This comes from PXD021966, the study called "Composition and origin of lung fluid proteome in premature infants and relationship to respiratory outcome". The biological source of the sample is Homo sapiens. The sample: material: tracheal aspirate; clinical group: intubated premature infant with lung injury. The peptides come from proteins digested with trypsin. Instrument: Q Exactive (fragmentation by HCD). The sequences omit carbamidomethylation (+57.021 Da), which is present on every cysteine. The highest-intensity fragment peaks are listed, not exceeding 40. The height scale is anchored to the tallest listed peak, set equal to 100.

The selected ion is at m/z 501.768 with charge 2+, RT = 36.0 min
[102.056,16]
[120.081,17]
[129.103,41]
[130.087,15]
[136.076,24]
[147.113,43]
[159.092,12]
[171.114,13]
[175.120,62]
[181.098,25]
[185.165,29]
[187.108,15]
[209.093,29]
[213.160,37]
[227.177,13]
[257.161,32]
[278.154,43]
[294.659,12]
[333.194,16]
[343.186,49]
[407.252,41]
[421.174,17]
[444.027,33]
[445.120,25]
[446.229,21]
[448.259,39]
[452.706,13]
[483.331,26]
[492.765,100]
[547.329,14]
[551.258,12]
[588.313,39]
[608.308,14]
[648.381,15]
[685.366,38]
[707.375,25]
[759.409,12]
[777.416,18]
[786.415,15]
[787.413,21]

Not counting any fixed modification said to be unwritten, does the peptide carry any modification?
The answer is no.

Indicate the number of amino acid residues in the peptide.
Number of residues: 9.

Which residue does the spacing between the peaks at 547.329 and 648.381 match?
That is a gap of 101.052, so it matches threonine (T) (residue mass 101.048).

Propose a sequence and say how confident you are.
1. QPETVAVMK: confident

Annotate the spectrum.
147.113 y1 | 278.154 y2 | 448.259 y4 | 547.329 y5 | 648.381 y6 | 777.416 y7 | 129.103 y1-H2O | 130.087 y1-NH3 | 759.409 y7-H2O | 209.093 b2-NH3 | 608.308 b6-H2O | 707.375 b7-H2O | 492.765 parent-H2O++ | 102.056 immonium E

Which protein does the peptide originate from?
Carboxypeptidase M (CPM, P14384), residues 168 to 176.

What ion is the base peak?
Ion parent-H2O++ is the peak at m/z 492.765: the whole peptide after loss of water.

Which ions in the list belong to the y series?
y1, y2, y4, y5, y6 and y7.